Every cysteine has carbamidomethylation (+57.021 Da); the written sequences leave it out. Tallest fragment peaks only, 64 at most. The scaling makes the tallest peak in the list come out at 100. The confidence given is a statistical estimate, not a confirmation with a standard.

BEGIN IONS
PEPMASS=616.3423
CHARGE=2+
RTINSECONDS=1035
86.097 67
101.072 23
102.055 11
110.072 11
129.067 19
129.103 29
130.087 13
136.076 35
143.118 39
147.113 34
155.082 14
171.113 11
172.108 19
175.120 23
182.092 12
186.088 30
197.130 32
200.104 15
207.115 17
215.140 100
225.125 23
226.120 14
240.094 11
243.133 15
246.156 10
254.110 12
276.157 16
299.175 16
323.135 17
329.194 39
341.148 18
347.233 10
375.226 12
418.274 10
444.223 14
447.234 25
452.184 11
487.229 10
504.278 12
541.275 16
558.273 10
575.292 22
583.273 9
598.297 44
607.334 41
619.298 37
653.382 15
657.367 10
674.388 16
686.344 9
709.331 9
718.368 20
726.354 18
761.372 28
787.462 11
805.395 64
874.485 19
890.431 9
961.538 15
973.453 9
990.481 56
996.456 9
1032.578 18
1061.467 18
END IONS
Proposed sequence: QAASSLQQASLK
Confidence: almost certain
Formula: C51H90N16O19
Calculated mass: 1230.6568 Da
Explained intensity: 30%
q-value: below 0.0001
Source protein: Stress-70 protein, mitochondrial (HSPA9, P38646)
Position in protein: 635-646
Observed mass: 1230.670 Da
Residues the ladder does not order: Q1-A2, S10-L11
Ion assignments:
- 147.113: y1
- 347.233: y3
- 418.274: y4
- 674.388: y6
- 787.462: y7
- 874.485: y8
- 961.538: y9
- 1032.578: y10
- 200.104: b2
- 686.344: b7
- 129.103: y1-18
- 130.087: y1-17
- 657.367: y6-17
- 182.092: b2-18
- 254.110: b3-17
- 341.148: b4-17
- 541.275: b6-17
- 101.072: a1
- 172.108: a2
- 607.334: precursor-18^2
- 86.097: immonium L/I
Likely also present: GLDGYQGPDGPR (2+), giving b2 171.113, y1 175.120, y3 329.194, y4 444.223, y6 598.297, y7 726.354, y10 1061.467

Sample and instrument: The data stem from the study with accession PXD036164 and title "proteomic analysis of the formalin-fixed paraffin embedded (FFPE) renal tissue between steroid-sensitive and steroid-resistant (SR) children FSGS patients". Sample species: Homo sapiens. Digest: trypsin. Peptides were fragmented with HCD and the spectra were recorded on Q Exactive HF.